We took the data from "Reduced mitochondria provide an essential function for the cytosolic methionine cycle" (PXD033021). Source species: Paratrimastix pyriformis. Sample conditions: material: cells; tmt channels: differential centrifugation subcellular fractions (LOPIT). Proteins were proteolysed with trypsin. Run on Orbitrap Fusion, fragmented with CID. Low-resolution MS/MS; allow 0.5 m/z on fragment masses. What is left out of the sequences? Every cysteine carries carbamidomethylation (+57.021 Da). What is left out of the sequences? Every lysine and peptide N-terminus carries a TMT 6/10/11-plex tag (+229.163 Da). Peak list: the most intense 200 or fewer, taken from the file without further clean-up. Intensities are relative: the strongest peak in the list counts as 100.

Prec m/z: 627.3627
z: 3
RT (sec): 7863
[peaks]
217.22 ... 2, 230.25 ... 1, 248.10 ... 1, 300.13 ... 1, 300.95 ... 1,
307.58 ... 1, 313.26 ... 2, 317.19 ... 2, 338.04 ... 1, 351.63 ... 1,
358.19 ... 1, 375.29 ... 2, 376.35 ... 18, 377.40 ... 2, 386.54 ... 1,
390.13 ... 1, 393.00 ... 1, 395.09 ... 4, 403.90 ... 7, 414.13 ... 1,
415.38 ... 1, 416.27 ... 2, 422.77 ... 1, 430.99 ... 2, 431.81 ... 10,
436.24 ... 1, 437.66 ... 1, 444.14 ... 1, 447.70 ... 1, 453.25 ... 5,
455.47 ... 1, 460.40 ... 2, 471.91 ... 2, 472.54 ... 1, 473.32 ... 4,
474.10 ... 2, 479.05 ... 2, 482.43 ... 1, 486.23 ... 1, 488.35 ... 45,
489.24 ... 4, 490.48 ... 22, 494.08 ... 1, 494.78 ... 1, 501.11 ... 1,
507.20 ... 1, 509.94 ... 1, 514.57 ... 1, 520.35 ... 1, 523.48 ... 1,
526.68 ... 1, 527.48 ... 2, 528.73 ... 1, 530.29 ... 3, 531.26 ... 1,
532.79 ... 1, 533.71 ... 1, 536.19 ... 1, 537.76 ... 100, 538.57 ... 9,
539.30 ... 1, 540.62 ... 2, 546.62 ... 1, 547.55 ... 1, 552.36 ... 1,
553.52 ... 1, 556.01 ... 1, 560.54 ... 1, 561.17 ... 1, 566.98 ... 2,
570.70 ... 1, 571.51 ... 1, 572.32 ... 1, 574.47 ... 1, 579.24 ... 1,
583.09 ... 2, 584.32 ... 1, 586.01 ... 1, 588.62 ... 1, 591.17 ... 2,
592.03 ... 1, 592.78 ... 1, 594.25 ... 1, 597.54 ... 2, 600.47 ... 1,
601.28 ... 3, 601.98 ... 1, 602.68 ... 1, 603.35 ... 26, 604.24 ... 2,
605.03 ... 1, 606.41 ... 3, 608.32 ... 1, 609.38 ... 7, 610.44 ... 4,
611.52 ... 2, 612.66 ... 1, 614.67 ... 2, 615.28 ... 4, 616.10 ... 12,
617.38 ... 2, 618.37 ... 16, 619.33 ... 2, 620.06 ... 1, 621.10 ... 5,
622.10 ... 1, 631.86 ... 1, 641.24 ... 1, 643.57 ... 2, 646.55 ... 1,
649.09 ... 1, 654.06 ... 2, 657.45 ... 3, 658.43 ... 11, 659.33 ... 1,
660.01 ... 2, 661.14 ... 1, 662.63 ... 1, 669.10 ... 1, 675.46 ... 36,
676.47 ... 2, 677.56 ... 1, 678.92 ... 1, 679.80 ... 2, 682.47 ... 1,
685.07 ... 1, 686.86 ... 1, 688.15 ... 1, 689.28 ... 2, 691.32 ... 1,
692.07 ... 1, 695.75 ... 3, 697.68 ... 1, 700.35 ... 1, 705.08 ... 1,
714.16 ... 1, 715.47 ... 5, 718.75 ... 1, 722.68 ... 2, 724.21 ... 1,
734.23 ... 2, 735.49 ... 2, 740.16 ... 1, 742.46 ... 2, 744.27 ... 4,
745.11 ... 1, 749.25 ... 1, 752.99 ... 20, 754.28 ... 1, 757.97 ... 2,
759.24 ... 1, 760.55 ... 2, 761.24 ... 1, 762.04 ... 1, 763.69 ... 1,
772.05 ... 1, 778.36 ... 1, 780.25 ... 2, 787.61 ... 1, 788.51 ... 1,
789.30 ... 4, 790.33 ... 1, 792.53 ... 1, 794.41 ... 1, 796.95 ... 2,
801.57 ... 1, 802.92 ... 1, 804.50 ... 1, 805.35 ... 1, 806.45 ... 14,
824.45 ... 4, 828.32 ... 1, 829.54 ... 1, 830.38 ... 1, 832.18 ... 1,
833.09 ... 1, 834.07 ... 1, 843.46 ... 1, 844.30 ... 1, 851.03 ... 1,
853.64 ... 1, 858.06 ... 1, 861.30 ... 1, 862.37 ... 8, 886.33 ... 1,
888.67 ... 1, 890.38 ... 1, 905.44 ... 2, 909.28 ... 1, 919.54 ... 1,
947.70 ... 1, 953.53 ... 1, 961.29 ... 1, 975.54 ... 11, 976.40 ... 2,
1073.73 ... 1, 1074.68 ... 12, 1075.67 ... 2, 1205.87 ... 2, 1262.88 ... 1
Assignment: SAVEVFIVMGQNK (almost certain, 99%)
Mods: only the fixed ones | Molecular formula: C79[13C]8H144N18[15N]2O23S | Theoretical neutral mass: 1879.0643 Da | Precursor error: +1.0 ppm | Explained intensity: 60% | Protein: Cullin 1 (PAPYR_2292, A0ABQ8UQZ9) | Organism: Paratrimastix pyriformis | Neutral mass: 1879.066 Da
Peak annotations: 537.76 = b8(2+); 488.35 = b7(2+); 675.46 = y4; 603.35 = b9(2+); 490.48 = y2; 752.99 = b12(2+); 376.35 = y1; 618.37 = y3; 806.45 = y5; 1074.68 = b8; 975.54 = b7; 658.43 = y4-17; 431.81 = b6(2+); 862.37 = b6; 403.90 = y5(2+); 453.25 = y6(2+); 715.47 = b5; 473.32 = y2-17; 601.28 = y3-17; 657.45 = y4-18; 317.19 = b1; 905.44 = y6; 377.40 = y1 iso1; 619.33 = y3 iso1; 1075.67 = b8 iso1; 976.40 = b7 iso1; 676.47 = y4 iso1; 659.33 = y4-17 iso1